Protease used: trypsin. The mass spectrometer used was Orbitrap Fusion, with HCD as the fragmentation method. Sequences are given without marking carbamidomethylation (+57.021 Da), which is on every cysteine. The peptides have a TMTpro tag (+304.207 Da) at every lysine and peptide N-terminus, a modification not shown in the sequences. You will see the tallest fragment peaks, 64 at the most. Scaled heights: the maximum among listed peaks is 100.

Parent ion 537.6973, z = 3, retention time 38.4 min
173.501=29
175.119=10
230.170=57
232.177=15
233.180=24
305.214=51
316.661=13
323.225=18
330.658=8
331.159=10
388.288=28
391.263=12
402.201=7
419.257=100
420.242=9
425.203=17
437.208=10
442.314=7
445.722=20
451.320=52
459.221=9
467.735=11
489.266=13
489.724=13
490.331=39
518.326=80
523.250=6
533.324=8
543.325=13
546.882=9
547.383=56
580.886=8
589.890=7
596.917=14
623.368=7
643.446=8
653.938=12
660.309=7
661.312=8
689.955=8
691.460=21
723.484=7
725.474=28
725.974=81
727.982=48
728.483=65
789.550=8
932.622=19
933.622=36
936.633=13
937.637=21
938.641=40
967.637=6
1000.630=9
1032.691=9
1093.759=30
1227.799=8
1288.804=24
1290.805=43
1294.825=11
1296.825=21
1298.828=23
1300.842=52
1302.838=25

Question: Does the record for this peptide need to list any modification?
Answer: Nope.

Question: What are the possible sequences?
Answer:
1. AAAPLKK (0.85)

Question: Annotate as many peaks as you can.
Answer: 305.214 is cleaved tag, 442.314 is y2 2+, 451.320 is y1, 490.331 is a3, 518.326 is b3, 547.383 is y4 2+, 580.886 is b6 2+, 1093.759 is y4

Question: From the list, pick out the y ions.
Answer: y1, y2 and y4.